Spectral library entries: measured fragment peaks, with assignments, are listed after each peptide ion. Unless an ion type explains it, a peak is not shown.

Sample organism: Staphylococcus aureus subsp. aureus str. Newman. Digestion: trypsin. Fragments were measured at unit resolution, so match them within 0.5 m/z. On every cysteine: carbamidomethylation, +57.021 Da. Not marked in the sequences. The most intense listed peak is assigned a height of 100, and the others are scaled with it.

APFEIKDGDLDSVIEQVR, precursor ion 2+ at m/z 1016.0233
1345.7 (100.0%)[y12]  1230.7 (79.3%)[y11]  830.5 (58.8%)[y7]  1058.6 (58.8%)[y9]
1473.8 (58.5%)[y13]  858.6 (27.2%)[b8]  1201.6 (26.8%)[b11]  945.5 (26.4%)[y8]
973.5 (24.5%)[b9]  794.1 (21.5%)[y14^2]  849.7 (20.1%)[y15-H2O^2]  801.4 (19.7%)[b7]
932.0 (18.9%)[y16^2]  980.5 (17.8%)[y17^2]  1346.8 (15.6%)[y12 13C]  737.5 (15.5%)[y13^2]
558.3 (15.4%)[b5]  644.4 (14.5%)[y5]  1387.7 (14.1%)[b13]  783.4 (13.9%)[b7-H2O]
530.3 (12.6%)[a5]  1586.9 (10.9%)[y14]  1500.9 (10.7%)[b14]  1173.6 (10.4%)[y10]
1086.6 (9.6%)[b10]  1474.8 (9.4%)[y13 13C]  445.2 (9.3%)[b4]  1716.0 (9.2%)[y15]
1629.8 (8.4%)[b15]  686.5 (7.0%)[b6]  487.3 (6.1%)[b9^2]  743.6 (6.1%)[y6]
402.2 (5.5%)[y3]  831.3 (5.4%)[y7 13C]  1059.6 (5.1%)[y9 13C]  923.2 (4.8%)[y16-H2O^2]
1212.7 (4.7%)[y11-H2O]  1857.1 (4.6%)[b17]  1327.8 (4.6%)[y12-H2O]  1288.7 (3.7%)[b12]
513.4 (3.5%)[y4-H2O]  1455.9 (3.3%)[y13-H2O]  1568.8 (3.3%)[y14-H2O]  1863.1 (3.2%)[y16]
1482.9 (3.0%)[b14-H2O]  1698.8 (2.7%)[y15-NH3]
Estimated probability: 99%